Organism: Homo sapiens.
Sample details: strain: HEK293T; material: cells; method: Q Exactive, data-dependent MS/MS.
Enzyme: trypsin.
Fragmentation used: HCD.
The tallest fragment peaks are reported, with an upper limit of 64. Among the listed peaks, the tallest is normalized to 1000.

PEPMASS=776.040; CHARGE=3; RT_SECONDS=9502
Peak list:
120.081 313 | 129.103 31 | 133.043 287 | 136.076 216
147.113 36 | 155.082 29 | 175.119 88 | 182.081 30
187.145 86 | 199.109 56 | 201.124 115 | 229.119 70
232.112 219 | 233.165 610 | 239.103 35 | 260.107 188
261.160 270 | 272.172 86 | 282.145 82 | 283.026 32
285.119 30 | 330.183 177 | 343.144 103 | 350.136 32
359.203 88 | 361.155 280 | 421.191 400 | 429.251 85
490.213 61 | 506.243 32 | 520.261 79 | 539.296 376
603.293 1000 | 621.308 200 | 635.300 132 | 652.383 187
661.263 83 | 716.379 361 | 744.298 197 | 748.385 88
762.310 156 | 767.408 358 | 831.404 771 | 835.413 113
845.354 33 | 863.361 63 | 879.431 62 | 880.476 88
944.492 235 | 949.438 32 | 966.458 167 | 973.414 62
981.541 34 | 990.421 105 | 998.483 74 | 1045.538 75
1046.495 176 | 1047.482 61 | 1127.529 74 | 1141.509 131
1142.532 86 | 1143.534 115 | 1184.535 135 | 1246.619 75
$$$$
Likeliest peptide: FIC(cam)VTPTTC(cam)SNTIDLPM(ox)SPR (fairly confident)
Explained intensity: 69%
Bond coverage: 14 of 19
Observed mass: 2325.098 Da
Residues whose order the peaks leave open: F1-I2, P6-C9, S10-N11
Fragment assignments: {"175.119": "y1+", "272.172": "y2+", "359.203": "y3+", "506.243": "y4+", "603.293": "y5+", "716.379": "y6+", "831.404": "y7+", "944.492": "y8+", "1045.538": "y9+", "1246.619": "y11+", "261.160": "b2+", "421.191": "b3+", "520.261": "b4+", "621.308": "b5+", "539.296": "y5-CH4SO+", "652.383": "y6-CH4SO+", "767.408": "y7-CH4SO+", "981.541": "y9-CH4SO+", "233.165": "a2+", "199.109": "TP internal", "201.124": "VT internal", "229.119": "ID internal", "232.112": "C(cam)V-CO internal", "260.107": "C(cam)V internal", "343.144": "C(cam)VT-H2O internal", "361.155": "C(cam)VT internal", "661.263": "PTTC(cam)SN internal", "120.081": "Imm-F", "133.043": "Imm-C(cam)"}